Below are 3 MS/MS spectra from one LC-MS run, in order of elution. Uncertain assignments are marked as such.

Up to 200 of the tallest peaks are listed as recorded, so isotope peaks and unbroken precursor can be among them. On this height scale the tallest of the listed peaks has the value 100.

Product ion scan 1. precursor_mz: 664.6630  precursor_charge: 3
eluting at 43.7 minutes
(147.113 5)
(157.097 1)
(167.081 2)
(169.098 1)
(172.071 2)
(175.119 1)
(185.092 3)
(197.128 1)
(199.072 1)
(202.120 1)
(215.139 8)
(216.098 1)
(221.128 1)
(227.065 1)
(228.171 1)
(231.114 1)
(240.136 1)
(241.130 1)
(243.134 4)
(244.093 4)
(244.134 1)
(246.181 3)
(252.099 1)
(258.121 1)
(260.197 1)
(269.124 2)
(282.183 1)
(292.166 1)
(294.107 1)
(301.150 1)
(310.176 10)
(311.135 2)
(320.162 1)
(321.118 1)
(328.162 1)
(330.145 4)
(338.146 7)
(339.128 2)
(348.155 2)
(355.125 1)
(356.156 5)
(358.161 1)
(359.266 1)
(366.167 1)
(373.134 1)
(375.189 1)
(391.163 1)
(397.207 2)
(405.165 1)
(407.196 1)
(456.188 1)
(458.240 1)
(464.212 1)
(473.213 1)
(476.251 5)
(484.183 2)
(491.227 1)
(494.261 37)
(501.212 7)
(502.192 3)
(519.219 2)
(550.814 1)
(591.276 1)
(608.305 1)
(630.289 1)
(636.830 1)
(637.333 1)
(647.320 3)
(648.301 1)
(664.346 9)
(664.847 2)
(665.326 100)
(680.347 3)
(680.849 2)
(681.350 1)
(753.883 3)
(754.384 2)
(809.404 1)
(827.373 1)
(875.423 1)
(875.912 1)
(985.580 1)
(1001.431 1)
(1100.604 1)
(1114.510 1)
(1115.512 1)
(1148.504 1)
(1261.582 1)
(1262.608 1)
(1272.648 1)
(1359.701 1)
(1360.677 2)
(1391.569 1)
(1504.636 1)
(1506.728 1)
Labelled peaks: 215.139 a2, 147.113 y1, 243.134 b2, 680.347 y13²⁺, 246.181 y2, 753.883 y14²⁺, 680.849 y13²⁺ M+1, 754.384 y14²⁺ M+1, 875.423 y16²⁺, 636.830 y12²⁺, 358.161 b3, 809.404 y15-NH3²⁺, 1272.648 y12, 681.350 y13²⁺ M+2, 355.125 internal-EDQ-H2O, 637.333 y12²⁺ M+1, 373.134 internal-EDQ, 985.580 y9, 228.171 y2-H2O, 1100.604 y10, 391.163 internal-DQF, 359.266 y3, 282.183 internal-PAL
Leading candidate: LEDQFSGDDSSRQPALVK [75%] or anything else [25%]

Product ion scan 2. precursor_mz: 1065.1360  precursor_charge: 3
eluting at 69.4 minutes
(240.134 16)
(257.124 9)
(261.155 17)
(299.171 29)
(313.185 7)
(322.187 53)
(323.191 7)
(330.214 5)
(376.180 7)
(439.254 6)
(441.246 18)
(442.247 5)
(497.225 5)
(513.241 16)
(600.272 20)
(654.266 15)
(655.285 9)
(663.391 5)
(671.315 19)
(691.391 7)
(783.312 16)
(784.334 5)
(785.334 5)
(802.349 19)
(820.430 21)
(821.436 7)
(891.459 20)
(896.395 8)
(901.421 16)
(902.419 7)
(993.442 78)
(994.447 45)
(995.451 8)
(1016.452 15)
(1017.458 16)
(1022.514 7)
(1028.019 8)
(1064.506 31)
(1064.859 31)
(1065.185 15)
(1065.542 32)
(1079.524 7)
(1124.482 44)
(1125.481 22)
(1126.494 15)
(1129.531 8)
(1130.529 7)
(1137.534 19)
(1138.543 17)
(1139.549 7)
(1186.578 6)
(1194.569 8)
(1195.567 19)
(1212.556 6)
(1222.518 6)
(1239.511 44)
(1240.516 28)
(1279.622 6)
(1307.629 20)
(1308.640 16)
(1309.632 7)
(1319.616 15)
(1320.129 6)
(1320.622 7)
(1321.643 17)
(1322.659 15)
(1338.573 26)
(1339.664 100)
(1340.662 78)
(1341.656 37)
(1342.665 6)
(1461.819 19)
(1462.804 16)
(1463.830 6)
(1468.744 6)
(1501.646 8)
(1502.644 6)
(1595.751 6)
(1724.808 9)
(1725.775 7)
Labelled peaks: 993.442 y8, 322.187 y2, 994.447 y8 M+1, 1239.511 y10, 1124.482 y9, 299.171 b3, 1240.516 y10 M+1, 1338.573 y11, 1125.481 y9 M+1, 783.312 y6, 1126.494 y9 M+2, 654.266 y5, 896.395 y7, 995.451 y8 M+2, 1501.646 y12, 323.191 y2 M+1, 1502.644 y12 M+1, 497.225 y8²⁺
Leading candidate: VAQMC[Carbamidomethyl]QQTDNVAKDTYVDMPLEC[Carbamidomethyl]GDFR via the M+2 peak [80%] or VAQMC[Carbamidomethyl]QQTDN[Deamidated]VAKDTYVDMPLEC[Carbamidomethyl]GDFR via the M+1 peak [5%] or anything else [15%]
A deamidated peptide is hard to tell from a heavier isotope of the unmodified one.
Taxon: Dreissena polymorpha

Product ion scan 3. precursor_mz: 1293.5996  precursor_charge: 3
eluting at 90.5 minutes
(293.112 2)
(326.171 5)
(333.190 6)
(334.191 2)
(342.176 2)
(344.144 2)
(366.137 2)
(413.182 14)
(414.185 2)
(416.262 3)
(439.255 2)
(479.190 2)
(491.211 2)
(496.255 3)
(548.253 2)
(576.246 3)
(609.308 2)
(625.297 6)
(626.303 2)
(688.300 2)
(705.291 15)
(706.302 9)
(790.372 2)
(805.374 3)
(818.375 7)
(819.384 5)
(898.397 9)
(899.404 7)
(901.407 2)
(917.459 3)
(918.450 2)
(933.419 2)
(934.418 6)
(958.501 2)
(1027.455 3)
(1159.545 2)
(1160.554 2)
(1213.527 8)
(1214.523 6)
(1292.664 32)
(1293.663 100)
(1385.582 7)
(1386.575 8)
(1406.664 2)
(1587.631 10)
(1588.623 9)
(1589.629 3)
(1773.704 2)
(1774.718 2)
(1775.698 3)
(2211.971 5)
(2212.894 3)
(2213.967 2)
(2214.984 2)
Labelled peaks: 705.291 internal-PEWYE, 413.182 internal-PEW, 1587.631 y13, 1588.623 y13 M+1, 898.397 y7, 1386.575 y11 M+1, 1213.527 y9, 818.375 internal-PEWYEI, 1385.582 y11, 899.404 y7 M+1, 625.297 y4, 1214.523 y9 M+1, 333.190 y2, 819.384 internal-PEWYEI M+1, 2211.971 y18, 326.171 internal-PDI, 496.255 y3, 576.246 internal-PEWY, 1589.629 y13 M+2, 1027.455 y8, 414.185 internal-PEW M+1, 1774.718 y14 M+1, 626.303 y4 M+1, 1773.704 y14, 901.407 b7-H2O, 342.176 internal-VNQ, 609.308 b5-H2O, 790.372 b6, 439.255 internal-PDIL, 334.191 y2 M+1
Leading candidate: TLPEWYEIVNQYKPDILWSDGDWEGTDEYWK via the M+3 peak [80%] or TLPEWYEIVN[Deamidated]QYKPDILWSDGDWEGTDEYWK via the M+2 peak [5%]
A deamidated peptide is hard to tell from a heavier isotope of the unmodified one.
Taxon: Dreissena polymorpha

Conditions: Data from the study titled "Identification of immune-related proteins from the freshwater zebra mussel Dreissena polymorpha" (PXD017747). The biological source of the sample is Dreissena polymorpha. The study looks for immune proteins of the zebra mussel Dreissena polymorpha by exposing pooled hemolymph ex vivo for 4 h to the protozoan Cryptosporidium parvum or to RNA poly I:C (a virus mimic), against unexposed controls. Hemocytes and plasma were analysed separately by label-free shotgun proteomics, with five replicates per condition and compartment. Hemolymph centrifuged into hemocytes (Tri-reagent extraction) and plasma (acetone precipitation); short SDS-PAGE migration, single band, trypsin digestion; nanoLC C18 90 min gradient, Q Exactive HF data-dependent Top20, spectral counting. The protease here was trypsin. Spectra from Q Exactive HF.